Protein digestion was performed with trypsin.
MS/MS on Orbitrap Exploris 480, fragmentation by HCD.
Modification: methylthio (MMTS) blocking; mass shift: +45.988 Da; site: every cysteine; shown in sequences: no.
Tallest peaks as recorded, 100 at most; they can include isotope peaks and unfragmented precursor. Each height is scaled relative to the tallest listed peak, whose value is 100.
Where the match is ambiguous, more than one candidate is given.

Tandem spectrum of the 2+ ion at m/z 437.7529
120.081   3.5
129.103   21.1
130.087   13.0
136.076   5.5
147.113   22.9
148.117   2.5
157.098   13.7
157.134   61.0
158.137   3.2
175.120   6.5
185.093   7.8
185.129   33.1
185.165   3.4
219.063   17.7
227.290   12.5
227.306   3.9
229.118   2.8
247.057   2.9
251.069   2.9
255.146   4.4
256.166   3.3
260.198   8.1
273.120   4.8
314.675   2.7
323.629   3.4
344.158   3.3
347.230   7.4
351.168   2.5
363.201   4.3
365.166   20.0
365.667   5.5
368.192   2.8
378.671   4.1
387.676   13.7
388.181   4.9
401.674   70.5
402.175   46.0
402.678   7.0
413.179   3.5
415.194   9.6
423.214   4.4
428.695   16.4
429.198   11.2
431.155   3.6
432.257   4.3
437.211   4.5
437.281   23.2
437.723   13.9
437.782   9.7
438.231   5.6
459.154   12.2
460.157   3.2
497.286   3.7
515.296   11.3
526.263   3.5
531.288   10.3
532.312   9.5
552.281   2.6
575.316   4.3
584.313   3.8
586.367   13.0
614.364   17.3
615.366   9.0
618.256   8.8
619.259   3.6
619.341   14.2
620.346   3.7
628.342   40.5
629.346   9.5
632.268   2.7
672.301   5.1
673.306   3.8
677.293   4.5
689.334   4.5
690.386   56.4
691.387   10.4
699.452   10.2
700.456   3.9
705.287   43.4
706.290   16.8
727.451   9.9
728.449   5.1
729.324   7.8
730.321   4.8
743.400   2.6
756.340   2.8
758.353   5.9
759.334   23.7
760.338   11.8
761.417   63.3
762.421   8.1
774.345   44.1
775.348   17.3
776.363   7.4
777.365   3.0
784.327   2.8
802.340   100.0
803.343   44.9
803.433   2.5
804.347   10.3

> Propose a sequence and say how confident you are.
IAASNASLK
Match probability: 0.99

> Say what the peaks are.
129.103 y1-H2O; 130.087 y1-NH3; 147.113 y1; 148.117 y1 iso1; 157.134 a2; 158.137 a2 iso1; 185.129 b2; 256.166 b3; 260.198 y2; 273.120 internal ASN; 344.158 internal AASN; 347.230 y3; 532.312 y5; 619.341 y6; 620.346 y6 iso1; 690.386 y7; 691.387 y7 iso1; 743.400 y8-H2O; 761.417 y8; 762.421 y8 iso1

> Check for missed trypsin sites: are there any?
No missed cleavages.

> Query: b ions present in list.
b2 and b3.

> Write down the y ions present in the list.
y1, y2, y3, y5, y6, y7 and y8.